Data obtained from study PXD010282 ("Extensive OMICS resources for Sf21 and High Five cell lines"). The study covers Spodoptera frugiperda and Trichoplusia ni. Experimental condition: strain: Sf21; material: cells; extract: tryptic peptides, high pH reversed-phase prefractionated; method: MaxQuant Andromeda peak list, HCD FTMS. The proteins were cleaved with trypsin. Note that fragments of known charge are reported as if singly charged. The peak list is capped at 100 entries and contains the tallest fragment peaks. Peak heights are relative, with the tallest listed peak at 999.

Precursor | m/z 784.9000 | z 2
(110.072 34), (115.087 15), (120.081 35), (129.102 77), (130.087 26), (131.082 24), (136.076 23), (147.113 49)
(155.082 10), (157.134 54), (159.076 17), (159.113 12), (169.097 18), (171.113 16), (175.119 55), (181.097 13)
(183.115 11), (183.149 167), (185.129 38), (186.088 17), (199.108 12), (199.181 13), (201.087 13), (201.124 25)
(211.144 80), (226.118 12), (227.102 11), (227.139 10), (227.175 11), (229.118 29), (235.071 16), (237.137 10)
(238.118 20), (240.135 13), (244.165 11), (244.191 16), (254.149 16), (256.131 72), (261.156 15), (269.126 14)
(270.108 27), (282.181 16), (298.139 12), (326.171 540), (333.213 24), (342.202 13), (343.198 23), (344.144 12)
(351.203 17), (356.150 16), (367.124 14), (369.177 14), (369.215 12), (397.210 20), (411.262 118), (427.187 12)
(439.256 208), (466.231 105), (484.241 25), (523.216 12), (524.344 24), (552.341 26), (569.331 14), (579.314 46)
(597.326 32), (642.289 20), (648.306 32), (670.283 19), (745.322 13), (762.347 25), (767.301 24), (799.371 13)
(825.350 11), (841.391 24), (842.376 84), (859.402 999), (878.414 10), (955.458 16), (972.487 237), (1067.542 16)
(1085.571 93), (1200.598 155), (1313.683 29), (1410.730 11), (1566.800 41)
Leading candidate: SAPIDIIPNGSNSQR (confidence 90%)
PTMs: none
Chemical formula: C65H109N21O24
Stretches of unproven order: S1-A2, G10-Q14
Assignments:
* 859.402 = y_8
* 326.171 = int PID
* 972.487 = y_9
* 439.256 = int PIDI
* 183.149 = int PI-CO
* 1200.598 = y_11
* 466.231 = b_5-H2O
* 1085.571 = y_10
* 842.376 = y_8-NH3
* 211.144 = int PI
* 256.131 = b_3
* 175.119 = y_1
* 579.314 = b_6-H2O
* 597.326 = b_6
* 648.306 = y_6
* 229.118 = int ID
* 1313.683 = y_12
* 552.341 = int PIDII
* 484.241 = b_5
* 201.124 = int ID-CO
* 762.347 = y_7
* 131.082 = a_2
* 841.391 = y_8-H2O
* 238.118 = b_3-H2O
* 397.210 = int APID
* 169.097 = int AP
* 159.076 = b_2
* 351.203 = b_4-H2O
* 955.458 = y_9-NH3
* 282.181 = int API
* 569.331 = a_6
* 269.126 = int PNG
* 199.181 = int II-CO
* 745.322 = y_7-NH3
* 342.202 = int IDI
* 369.215 = b_4
* 227.175 = int II
* 1410.730 = y_13